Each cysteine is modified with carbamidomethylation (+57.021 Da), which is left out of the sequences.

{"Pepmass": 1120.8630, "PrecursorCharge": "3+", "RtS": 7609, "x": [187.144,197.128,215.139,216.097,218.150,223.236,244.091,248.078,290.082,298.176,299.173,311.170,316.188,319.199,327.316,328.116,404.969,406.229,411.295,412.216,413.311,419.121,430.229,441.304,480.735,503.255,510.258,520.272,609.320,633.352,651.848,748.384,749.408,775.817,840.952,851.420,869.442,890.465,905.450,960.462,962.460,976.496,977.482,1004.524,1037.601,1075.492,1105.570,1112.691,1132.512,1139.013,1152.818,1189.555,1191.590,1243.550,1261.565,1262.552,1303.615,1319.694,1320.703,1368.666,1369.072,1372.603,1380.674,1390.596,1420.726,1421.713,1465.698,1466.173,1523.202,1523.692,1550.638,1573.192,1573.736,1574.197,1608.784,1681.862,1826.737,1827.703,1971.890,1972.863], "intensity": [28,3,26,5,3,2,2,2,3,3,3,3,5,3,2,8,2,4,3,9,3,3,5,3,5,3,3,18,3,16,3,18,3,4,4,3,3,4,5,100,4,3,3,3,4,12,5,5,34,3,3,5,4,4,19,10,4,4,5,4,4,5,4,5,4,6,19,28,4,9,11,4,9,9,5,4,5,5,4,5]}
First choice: TLTNPVENLTHVTLFECEEGDPDDINSTAK via the M+1 peak (90%)
Mods: only the fixed ones
Molecular formula: C142H223N37O55S
Monoisotopic mass: 3358.5511 Da
Cleavages seen: 19 of 29
Protein: Dynactin subunit 4 (DCTN4, Q9UJW0)
Position in protein: 328-357
Peaks accounted for:
187.14 → a_2
197.13 → b_2-H2O
215.14 → b_2
216.10 → internal TN
218.15 → y_2
244.09 → internal EN
290.08 → internal EC
298.18 → b_3-H2O
311.17 → internal NPV
316.19 → b_3
319.20 → y_3
328.12 → internal DPD
406.23 → y_4
412.22 → b_4-H2O
419.12 → internal ECE
430.23 → b_4
480.74 → y_9^2
510.26 → b_5-NH3
520.27 → y_5
609.32 → b_6-NH3
633.35 → y_6
748.38 → y_7
775.82 → y_14^2
840.95 → b_15^2
851.42 → b_8-H2O
869.44 → b_8
960.46 → y_9
1075.49 → y_10
1132.51 → y_11
1243.55 → y_12-H2O
1261.57 → y_12
1319.69 → b_12
1320.70 → b_12 13C
1390.60 → y_13
1550.64 → y_14
1826.74 → y_16

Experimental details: Organism: Homo sapiens. Conditions of this sample: material: cell lysate tryptic digest; method: 1D RP UHPLC-MS/MS, 180 min gradient. Fragmentation by HCD.